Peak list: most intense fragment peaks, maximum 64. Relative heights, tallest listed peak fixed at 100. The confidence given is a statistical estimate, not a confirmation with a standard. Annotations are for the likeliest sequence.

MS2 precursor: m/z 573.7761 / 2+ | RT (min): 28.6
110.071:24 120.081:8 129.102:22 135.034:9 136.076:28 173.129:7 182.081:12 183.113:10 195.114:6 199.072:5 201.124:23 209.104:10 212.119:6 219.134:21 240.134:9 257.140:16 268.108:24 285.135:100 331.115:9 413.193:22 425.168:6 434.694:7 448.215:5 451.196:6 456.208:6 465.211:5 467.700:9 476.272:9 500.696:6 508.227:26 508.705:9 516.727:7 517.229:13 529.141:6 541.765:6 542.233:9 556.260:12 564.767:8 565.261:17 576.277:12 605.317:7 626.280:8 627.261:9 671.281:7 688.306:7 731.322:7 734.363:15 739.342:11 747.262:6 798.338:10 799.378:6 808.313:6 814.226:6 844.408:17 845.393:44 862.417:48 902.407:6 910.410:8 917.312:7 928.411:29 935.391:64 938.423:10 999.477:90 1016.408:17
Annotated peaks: 219.134 (y2), 476.272 (y4), 605.317 (y5), 734.363 (y6), 862.417 (y7), 999.477 (y8), 285.135 (b2), 413.193 (b3), 542.233 (b4), 671.281 (b5), 799.378 (b6), 928.411 (b7), 508.227 (b8(2+)), 201.124 (y2-H2O), 844.408 (y7-H2O), 845.393 (y7-NH3), 910.410 (b7-H2O), 257.140 (a2), 564.767 (p-H2O(2+)), 565.261 (p-NH3(2+)), 110.071 (imm. H), 120.081 (imm. F)
Top candidate: FHQEEKESL (0.99)
Modified residues: none
Calculated monoisotopic mass: 1145.5353 Da
Cleavages seen: 8 of 8
Protein's organism: Homo sapiens

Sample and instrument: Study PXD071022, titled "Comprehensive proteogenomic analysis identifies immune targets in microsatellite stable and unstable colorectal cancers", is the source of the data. The specimen is from Homo sapiens. Experimental condition: material: primary tumor tissue (colon); clinical group: colorectal adenocarcinoma; extract: HLA class I peptides (W6/32 immunoprecipitation). Protease treatment was omitted before the peptides were measured. Measurements were performed with Orbitrap Ascend as the instrument.